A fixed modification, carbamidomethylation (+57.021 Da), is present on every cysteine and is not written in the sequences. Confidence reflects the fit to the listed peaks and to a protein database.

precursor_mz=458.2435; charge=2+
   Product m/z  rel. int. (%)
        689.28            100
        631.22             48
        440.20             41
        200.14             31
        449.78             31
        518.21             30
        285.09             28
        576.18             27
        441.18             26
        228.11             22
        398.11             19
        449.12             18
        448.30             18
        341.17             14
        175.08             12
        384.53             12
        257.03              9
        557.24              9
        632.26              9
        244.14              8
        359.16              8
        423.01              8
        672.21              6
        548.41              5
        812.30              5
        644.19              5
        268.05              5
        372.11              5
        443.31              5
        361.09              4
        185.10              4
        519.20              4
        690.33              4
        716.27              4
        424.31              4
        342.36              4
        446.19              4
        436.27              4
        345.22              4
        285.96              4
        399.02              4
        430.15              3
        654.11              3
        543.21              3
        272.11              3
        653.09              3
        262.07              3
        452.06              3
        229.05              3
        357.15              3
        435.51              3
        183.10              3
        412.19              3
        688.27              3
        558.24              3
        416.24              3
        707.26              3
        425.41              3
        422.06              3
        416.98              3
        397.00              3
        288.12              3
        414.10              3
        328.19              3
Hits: {"SRDWVPR": 0.75}
Explained peaks: 175.08 = y1, 244.14 = b2, 272.11 = y2, 341.17 = b3-H2O, 359.16 = b3, 449.12 = p-H2O++, 557.24 = y4, 558.24 = y4 isotope, 644.19 = b5

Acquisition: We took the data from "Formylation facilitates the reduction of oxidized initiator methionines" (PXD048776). The sample was obtained from Escherichia coli. Recorded for this sample: method: C18 nanoLC, Orbitrap Fusion Lumos, positive mode, DDA CID. Digested with trypsin. These are CID spectra. Fragment tolerance: 0.5 m/z.